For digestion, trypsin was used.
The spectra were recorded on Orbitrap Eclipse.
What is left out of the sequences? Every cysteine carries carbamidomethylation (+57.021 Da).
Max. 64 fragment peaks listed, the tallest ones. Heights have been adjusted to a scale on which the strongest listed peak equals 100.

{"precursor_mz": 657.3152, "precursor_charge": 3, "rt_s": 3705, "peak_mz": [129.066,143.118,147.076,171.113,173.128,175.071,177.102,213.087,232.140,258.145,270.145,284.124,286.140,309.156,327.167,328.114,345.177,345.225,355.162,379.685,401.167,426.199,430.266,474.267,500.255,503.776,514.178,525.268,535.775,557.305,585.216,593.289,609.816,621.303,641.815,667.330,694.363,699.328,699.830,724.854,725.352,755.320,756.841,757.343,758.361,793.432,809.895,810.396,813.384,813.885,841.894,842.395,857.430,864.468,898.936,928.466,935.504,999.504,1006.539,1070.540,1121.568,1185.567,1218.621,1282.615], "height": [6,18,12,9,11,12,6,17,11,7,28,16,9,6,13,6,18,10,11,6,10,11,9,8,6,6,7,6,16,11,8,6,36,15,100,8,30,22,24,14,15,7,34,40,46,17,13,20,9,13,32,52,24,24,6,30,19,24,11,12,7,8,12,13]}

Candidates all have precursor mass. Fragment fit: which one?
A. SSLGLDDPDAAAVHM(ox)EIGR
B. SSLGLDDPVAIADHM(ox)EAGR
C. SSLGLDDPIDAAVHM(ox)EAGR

A, peptide SSLGLDDPDAAAVHM(ox)EIGR. Count the b and y ions that match: 22 for A, 11 for B and 11 for C.

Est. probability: 99%
Marked peaks: 232.140 y2+ | 345.225 y3+ | 474.267 y4+ | 621.303 y5+ | 758.361 y6+ | 379.685 y6++ | 857.430 y7+ | 928.466 y8+ | 999.504 y9+ | 500.255 y9++ | 1070.540 y10+ | 535.775 y10++ | 1185.567 y11+ | 593.289 y11++ | 1282.615 y12+ | 641.815 y12++ | 699.328 y13++ | 756.841 y14++ | 813.384 y15++ | 841.894 y16++ | 175.071 b2+ | 345.177 b4+ | 557.305 y5-CH4SO+ | 694.363 y6-CH4SO+ | 793.432 y7-CH4SO+ | 864.468 y8-CH4SO+ | 935.504 y9-CH4SO+ | 1006.539 y10-CH4SO+ | 503.776 y10-CH4SO++ | 1121.568 y11-CH4SO+ | 1218.621 y12-CH4SO+ | 609.816 y12-CH4SO++ | 667.330 y13-CH4SO++ | 809.895 y16-CH4SO++ | 270.145 b3-H2O+ | 327.167 b4-H2O+ | 147.076 a2+ | 143.118 int. LG-CO | 171.113 int. LG | 213.087 int. DP | 258.145 int. SLG | 284.124 int. PDA | 286.140 int. GLD | 328.114 int. DDP | 355.162 int. PDAA | 401.167 int. GLDD | 426.199 int. PDAAA | 525.268 int. PDAAAV | 699.830 y13++ isotope | 757.343 y14++ isotope | 810.396 y16-CH4SO++ isotope | 813.885 y15++ isotope | 842.395 y16++ isotope